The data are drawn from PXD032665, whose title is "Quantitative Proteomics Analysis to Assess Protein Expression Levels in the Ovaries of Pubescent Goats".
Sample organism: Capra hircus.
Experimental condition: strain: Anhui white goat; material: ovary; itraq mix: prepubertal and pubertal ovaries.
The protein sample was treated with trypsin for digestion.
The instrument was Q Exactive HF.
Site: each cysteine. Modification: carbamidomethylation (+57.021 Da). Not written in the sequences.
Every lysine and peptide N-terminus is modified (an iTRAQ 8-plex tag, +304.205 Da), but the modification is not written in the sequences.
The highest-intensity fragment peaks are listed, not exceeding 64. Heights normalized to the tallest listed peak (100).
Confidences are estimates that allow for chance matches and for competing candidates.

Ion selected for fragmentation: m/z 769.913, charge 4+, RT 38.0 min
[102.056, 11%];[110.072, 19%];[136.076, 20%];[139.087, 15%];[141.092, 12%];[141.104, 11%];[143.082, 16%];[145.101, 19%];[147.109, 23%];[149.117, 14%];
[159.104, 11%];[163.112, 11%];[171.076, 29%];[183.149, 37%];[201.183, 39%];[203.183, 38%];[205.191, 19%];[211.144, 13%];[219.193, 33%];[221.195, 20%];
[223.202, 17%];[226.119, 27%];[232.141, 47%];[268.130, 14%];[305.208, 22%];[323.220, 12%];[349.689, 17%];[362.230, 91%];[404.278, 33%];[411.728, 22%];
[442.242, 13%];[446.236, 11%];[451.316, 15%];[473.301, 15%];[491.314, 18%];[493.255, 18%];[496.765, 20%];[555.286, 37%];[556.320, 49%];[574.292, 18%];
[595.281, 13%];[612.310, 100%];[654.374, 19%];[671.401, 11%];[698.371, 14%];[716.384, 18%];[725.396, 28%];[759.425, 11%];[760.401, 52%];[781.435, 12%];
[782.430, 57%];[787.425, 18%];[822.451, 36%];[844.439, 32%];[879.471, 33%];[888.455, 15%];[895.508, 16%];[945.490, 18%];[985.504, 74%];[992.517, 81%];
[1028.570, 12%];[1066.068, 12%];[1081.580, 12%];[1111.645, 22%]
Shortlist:
- GPP(ox)GSAGTPGKDGLNGLPGPIGP(ox)P(ox)GPR: very low, 30%
Neutral mass: 3075.623 Da
What each peak is: 268.130 PP(ox)G internal, 362.230 b1, 411.728 y8^2, 442.242 y4, 555.286 y5, 595.281 y6-NH3, 612.310 y6, 698.371 b5-H2O, 716.384 b5, 725.396 y7, 759.425 a6, 787.425 b6, 822.451 y8, 844.439 b7, 879.471 y9, 945.490 b8